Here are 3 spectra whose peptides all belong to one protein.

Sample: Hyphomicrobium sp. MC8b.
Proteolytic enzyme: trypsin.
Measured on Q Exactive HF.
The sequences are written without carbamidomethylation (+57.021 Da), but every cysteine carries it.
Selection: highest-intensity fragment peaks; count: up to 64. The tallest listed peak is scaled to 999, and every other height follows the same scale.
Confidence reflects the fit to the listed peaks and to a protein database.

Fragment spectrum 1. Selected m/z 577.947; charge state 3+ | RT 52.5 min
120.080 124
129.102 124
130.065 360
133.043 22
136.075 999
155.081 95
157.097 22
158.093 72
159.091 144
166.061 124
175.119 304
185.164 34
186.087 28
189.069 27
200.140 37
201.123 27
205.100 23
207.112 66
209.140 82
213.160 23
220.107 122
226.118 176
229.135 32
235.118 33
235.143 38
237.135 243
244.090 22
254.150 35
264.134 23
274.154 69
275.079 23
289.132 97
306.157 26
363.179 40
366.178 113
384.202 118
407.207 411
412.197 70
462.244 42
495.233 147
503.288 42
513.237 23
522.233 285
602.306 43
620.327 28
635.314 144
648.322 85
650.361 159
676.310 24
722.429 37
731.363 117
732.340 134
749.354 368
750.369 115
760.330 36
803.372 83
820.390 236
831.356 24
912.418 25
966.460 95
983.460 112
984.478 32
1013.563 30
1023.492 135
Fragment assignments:
| m/z | ion |
|---|---|
| 136.075 | immonium Y |
| 155.081 | internal-PG |
| 158.093 | y1-NH3 |
| 159.091 | immonium W |
| 175.119 | y1 |
| 186.087 | internal-AN |
| 209.140 | a2 |
| 226.118 | internal-PGA |
| 235.118 | internal-HP |
| 237.135 | b2 |
| 289.132 | y2-NH3 |
| 306.157 | y2 |
| 366.178 | b7-H2O^2 |
| 407.207 | y3 |
| 412.197 | internal-PGAW |
| 462.244 | b5 |
| 522.233 | y4 |
| 620.327 | a6 |
| 635.314 | y5 |
| 648.322 | b6 |
| 676.310 | internal-PGAWTY |
| 731.363 | b7-H2O |
| 732.340 | y6-NH3 |
| 749.354 | y6 |
| 803.372 | y7-NH3 |
| 820.390 | y7 |
| 912.418 | b8 |
| 983.460 | b9 |
Rank 1: VHPGAWTYANIDTMR
ID confidence: secure

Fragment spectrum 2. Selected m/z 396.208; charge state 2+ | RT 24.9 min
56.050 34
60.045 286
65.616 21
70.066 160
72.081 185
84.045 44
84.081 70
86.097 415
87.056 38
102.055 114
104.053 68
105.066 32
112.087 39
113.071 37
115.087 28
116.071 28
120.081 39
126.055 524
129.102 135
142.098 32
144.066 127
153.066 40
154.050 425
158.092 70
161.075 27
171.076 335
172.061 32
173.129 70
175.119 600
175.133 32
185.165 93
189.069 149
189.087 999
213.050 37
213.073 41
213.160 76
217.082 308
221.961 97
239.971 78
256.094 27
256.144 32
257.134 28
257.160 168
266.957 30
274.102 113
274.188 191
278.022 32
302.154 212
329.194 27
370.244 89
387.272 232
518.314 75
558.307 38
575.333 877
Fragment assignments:
| m/z | ion |
|---|---|
| 60.045 | a1 |
| 72.081 | immonium V |
| 84.045 | immonium E-H2O |
| 86.097 | immonium L/I |
| 102.055 | immonium E |
| 104.053 | immonium M |
| 112.087 | immonium R-NH3 |
| 158.092 | y1-NH3 |
| 161.075 | internal-GM-CO |
| 175.119 | y1 |
| 185.165 | internal-LV-CO |
| 189.069 | internal-GM |
| 189.087 | a2 |
| 213.160 | internal-LV |
| 217.082 | b2 |
| 256.094 | b3-H2O |
| 257.160 | y2-NH3 |
| 274.102 | b3 |
| 274.188 | y2 |
| 302.154 | internal-GML |
| 370.244 | y3-NH3 |
| 387.272 | y3 |
| 518.314 | y4 |
| 558.307 | y5-NH3 |
| 575.333 | y5 |
Rank 1: SEGMLVR
ID confidence: secure

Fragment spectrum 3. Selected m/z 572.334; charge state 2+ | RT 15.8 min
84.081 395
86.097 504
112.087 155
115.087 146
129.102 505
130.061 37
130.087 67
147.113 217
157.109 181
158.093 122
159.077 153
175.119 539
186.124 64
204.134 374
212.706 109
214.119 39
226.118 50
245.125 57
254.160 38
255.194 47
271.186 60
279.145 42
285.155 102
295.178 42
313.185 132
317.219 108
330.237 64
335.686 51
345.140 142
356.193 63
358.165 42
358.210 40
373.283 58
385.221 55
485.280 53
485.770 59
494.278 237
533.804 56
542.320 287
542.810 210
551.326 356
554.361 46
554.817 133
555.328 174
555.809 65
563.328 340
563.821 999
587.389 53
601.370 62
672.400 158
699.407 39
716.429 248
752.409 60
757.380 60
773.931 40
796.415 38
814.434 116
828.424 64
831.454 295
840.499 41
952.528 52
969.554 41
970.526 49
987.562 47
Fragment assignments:
| m/z | ion |
|---|---|
| 86.097 | immonium L/I |
| 112.087 | immonium R-NH3 |
| 157.109 | y1-H2O |
| 158.093 | y1-NH3 |
| 175.119 | y1 |
| 245.125 | y2-NH3 |
| 279.145 | b4^2 |
| 335.686 | b5^2 |
| 358.210 | y3-NH3 |
| 385.221 | b6^2 |
| 485.280 | b8^2 |
| 485.770 | y8-NH3^2 |
| 494.278 | y8^2 |
| 563.328 | precursor-H2O^2 |
| 563.821 | precursor-NH3^2 |
| 587.389 | y5 |
| 699.407 | y6-NH3 |
| 716.429 | y6 |
| 752.409 | b6-NH3 |
| 814.434 | y7-NH3 |
| 831.454 | y7 |
| 952.528 | b8-NH3 |
| 969.554 | b8 |
| 970.526 | y8-NH3 |
| 987.562 | y8 |
Rank 1: RRDELVISR
ID confidence: secure
Likely also present: TGADKAAAAAIGK (2+), giving y1 147.113, b2 159.077, y2 204.134, y3 317.219, b4 345.140, y7 601.370, b10 828.424

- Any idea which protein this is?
  Leucine--tRNA ligase (leuS, A0A1I7NSD5, Hyphomicrobium facile).

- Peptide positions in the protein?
  VHPGAWTYANIDTMR (96-110), SEGMLVR (228-234), RRDELVISR (825-833).

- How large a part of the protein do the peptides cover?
  31 of its 874 residues (4%).